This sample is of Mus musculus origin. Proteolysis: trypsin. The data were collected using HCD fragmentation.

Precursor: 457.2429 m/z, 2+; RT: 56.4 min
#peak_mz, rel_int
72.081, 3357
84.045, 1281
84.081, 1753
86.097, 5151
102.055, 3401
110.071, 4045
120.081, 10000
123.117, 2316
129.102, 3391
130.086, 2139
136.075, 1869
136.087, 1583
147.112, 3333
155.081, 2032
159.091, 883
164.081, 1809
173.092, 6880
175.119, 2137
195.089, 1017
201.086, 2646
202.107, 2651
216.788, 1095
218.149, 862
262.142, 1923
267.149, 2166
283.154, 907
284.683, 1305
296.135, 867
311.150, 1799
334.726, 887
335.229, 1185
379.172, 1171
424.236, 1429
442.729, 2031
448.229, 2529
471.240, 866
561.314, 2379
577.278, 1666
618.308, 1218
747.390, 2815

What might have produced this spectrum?
(+26.02)-HFLVEDK, 0.90

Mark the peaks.
147.112  y(1)
262.142  y(2)
164.081  b(1)
311.150  b(2)
424.236  b(3)
129.102  y(1)-H2O
130.086  y(1)-NH3
136.087  a(1)
283.154  a(2)
72.081  Imm-V
84.045  Imm-E-H2O
84.081  Imm-K-NH3
86.097  Imm-L/I
102.055  Imm-E
110.071  Imm-H
120.081  Imm-F

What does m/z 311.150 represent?
The peak at m/z 311.150 comes from b(2), that is, the first 2 residues (HF), charge 1+.

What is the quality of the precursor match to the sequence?
A theoretical m/z of 457.2425 puts the error at +0.8 ppm.

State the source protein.
SEC24 homolog C, COPII coat complex component (Sec24c, G3X972), residues 1066 to 1072.

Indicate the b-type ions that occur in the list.
b1, b2 and b3.